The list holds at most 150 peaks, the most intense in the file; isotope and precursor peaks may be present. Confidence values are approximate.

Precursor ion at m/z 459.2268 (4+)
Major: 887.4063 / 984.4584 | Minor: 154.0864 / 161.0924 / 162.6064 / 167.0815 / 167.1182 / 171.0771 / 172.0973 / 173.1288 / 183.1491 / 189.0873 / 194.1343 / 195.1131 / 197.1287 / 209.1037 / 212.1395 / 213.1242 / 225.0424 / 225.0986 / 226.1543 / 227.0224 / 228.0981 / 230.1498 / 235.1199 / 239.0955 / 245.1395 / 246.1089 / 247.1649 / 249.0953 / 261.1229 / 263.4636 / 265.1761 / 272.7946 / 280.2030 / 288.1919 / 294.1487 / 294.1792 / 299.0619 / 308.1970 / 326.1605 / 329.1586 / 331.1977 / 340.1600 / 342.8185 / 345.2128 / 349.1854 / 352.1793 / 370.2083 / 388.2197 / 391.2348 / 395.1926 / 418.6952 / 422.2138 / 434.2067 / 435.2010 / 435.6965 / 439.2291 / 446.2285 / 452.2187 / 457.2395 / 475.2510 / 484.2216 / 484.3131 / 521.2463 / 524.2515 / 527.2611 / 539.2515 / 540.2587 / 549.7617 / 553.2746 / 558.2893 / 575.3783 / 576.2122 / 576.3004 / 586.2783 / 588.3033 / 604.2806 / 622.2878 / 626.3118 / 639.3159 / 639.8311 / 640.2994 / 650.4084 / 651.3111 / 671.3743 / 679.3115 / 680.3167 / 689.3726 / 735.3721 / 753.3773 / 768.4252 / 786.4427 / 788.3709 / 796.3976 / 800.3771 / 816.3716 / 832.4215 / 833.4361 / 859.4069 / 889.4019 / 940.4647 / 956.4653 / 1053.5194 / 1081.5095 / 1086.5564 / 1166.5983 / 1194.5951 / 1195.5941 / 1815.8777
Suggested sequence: HRQPC(cam)HAPPLTSGTM(ox)K (near certain)
Mods: carbamidomethylation on C5 and oxidation on M15; Formula: C76H124N26O23S2; Theoretical neutral mass: 1832.8774 Da; Mass error: +0.4 ppm; Explained intensity: 84%; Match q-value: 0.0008; Residues whose order the peaks leave open: H1-C5, M15-K16
Fragment annotation: 294.1487 y2, 395.1926 y3, 452.2187 y4, 539.2515 y5, 640.2994 y6, 753.3773 y7, 679.3115 b5, 340.1600 b5²⁺, 816.3716 b6, 272.7946 b6³⁺, 887.4063 b7, 984.4584 b8, 1081.5095 b9, 1194.5951 b10, 230.1498 y2-CH4SO, 331.1977 y3-CH4SO, 388.2197 y4-CH4SO, 434.2067 y4-H2O, 475.2510 y5-CH4SO, 521.2463 y5-H2O, 261.1229 y5-H2O²⁺, 576.3004 y6-CH4SO, 622.2878 y6-H2O, 735.3721 y7-H2O, 832.4215 y8-H2O, 435.2010 b7-H2O²⁺, 435.6965 b7-NH3²⁺, 484.2216 b8-NH3²⁺, 639.3159 b11-H2O²⁺, 651.3111 a5, 788.3709 a6, 859.4069 a7, 956.4653 a8, 1053.5194 a9, 1166.5983 a10, 161.0924 int TS-CO, 167.1182 int PP-CO, 171.0771 int TS-H2O, 189.0873 int TS, 195.1131 int PP, 209.1037 int HA, 228.0981 int TSG-H2O, 246.1089 int TSG, 308.1970 int PPL, 540.2587 y5 iso1, 680.3167 b5 iso1, 1195.5941 b10 iso1

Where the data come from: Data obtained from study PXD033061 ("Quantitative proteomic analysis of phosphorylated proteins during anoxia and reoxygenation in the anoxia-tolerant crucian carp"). Sample: Carassius carassius. Sample details: material: brain; extract: phosphopeptides (TiO2 enrichment). Enzymatic digestion was performed using trypsin. What were the spectra measured on? Q Exactive.